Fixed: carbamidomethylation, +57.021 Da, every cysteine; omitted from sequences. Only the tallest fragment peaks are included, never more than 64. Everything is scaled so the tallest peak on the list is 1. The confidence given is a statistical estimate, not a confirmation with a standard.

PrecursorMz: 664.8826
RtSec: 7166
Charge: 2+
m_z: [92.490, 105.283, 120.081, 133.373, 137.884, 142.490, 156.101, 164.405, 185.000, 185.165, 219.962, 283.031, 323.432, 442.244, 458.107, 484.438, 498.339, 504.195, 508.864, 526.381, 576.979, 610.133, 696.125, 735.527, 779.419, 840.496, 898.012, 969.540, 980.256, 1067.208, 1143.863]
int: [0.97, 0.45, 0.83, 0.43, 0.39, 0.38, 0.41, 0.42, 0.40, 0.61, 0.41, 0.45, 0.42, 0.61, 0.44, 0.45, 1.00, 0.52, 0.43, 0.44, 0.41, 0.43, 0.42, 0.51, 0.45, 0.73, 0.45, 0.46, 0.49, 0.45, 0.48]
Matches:
  IVFEGGIDPLLR, 90%
PTMs: none; Formula: C62H101N15O17; Theoretical neutral mass: 1327.7500 Da; Mass error: +0.5 ppm; Backbone bonds with an ion: 3 of 11; Observed mass: 1327.751 Da; Order taken from the database: I1-F3, G5-D8, P9-R12
Peak identities:
498.339,y4+
840.496,y8+
969.540,y9+
185.165,a2+
120.081,Imm-F

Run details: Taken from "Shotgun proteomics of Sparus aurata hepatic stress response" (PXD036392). The sample derives from Sparus aurata. Conditions of this sample: material: liver; trial: overcrowding; time: 54 days. The digesting enzyme was trypsin. Note that the instrument was Q Exactive.